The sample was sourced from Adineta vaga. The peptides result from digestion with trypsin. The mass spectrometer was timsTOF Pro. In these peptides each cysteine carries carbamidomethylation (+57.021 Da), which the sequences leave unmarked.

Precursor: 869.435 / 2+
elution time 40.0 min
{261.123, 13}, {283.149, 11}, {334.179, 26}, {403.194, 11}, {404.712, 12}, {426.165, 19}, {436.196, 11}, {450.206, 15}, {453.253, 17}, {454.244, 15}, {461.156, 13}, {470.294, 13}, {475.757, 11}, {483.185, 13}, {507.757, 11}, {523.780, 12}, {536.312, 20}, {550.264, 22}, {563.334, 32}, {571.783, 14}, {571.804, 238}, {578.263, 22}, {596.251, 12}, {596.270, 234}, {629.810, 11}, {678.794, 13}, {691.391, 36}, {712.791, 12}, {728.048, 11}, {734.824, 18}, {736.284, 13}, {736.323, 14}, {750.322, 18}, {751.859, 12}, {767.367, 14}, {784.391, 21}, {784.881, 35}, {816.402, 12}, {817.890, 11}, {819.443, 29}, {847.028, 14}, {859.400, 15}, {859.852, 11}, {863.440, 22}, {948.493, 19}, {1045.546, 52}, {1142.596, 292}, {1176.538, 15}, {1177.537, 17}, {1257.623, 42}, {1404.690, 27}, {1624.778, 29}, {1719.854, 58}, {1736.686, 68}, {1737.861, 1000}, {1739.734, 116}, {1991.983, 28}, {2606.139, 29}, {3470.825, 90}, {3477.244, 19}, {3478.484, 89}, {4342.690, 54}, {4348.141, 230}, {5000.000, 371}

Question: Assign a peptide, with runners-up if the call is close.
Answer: LGYFDPPEQQPYRK
P(correct): 99%

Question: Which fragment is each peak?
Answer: 563.334 = y4, 691.391 = y5, 819.443 = y6, 948.493 = y7, 1045.546 = y8, 1142.596 = y9, 571.804 = y9++, 1257.623 = y10, 1404.690 = y11, 784.391 = y12++, 1624.778 = y13, 334.179 = b3, 596.270 = b5, 578.263 = b5-H2O, 1737.861 = parent, 426.165 = int YFD, 483.185 = int GYFD

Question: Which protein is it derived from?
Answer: Fibronectin type III-like domain-containing protein (EDS130_LOCUS15758, A0A814I5J5, Adineta ricciae), residues 350 to 363; number of other genes with the same peptide: 7.

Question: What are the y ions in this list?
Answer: y4, y5, y6, y7, y8, y9, y10, y11, y12 and y13.

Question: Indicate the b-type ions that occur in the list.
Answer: b3 and b5.